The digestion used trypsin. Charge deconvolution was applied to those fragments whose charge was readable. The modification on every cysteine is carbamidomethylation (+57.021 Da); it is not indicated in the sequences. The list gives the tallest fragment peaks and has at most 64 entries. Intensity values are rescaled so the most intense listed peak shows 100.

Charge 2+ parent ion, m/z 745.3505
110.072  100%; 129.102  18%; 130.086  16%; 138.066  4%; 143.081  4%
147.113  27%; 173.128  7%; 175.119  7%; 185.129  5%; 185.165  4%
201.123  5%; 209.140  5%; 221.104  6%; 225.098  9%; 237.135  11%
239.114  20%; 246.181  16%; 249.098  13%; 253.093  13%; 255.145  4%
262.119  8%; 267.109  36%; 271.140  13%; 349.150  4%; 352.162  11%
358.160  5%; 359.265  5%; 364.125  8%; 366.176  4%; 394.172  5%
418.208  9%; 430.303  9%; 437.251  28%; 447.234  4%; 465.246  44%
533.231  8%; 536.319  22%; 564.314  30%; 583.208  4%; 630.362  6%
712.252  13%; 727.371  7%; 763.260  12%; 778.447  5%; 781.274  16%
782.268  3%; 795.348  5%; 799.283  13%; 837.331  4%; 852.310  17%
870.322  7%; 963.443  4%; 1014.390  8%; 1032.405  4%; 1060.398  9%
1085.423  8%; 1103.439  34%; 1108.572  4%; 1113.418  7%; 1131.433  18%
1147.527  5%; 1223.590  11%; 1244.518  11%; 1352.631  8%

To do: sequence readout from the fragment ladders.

The 2+ precursor ion, m/z 745.3505, has neutral mass 1488.686 Da.

y series from the C-terminal end, starting value H2O + H+ (19.018):
y1 147.113: +128.095 = K
y2 246.181: +99.068 = V
y3 359.265: +113.084 = L/I
y4 430.303: +71.038 = A
y(n) 778.447: +348.144 = a gap of unknown composition
y(n) 1108.572: +330.125 = a gap of unknown composition
y(n) 1223.590: +115.018 = D
y(n) 1352.631: +129.041 = E
MH+ - last y ion: 137.06 = H

Series: b; read from: N-terminus; start: a proton (1.007):
b2 267.109: +266.102 = a gap that fits E + H (order open)
b(n) 583.208: +316.099 = a gap of unknown composition
b(n) 712.252: +129.044 = E
b(n) 799.283: +87.031 = S
b(n) 870.322: +71.039 = A
b(n) 1060.398: +190.076 = W(+3.99)
b(n) 1131.433: +71.035 = A
b(n) 1244.518: +113.085 = L/I
Between the last b ion and the whole peptide (MH+ - H2O): 227.17 = a gap that fits K + V (order open)

From b 583.208, y 1108.572 and the neutral mass: 201.08 = a gap that fits N + S (order open)

Sequence with mass gaps: HED[gap 201.08]ESAW[+3.9949]ALVK. L stands for leucine or isoleucine, which have the same mass.

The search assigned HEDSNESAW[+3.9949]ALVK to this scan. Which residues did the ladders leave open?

SN weighs 201.075, for the gap of 201.08.
The whole peptide comes to 1488.684 Da, against 1488.686 measured.

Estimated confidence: probable
Labelled peaks: 147.113 y1+; 246.181 y2+; 359.265 y3+; 430.303 y4+; 778.447 y7+; 1108.572 y10+; 1223.590 y11+; 1352.631 y12+; 267.109 b2+; 583.208 b5+; 712.252 b6+; 799.283 b7+; 870.322 b8+; 1060.398 b9+; 1131.433 b10+; 1244.518 b11+; 129.102 y1-H2O+; 130.086 y1-NH3+; 249.098 b2-H2O+; 364.125 b3-H2O+; 781.274 b7-H2O+; 852.310 b8-H2O+; 1113.418 b10-H2O+; 239.114 a2+; 1032.405 a9+; 1103.439 a10+; 185.129 int AL; 262.119 int AW[+3.9949]; 349.150 int SAW[+3.9949]; 110.072 imm(H)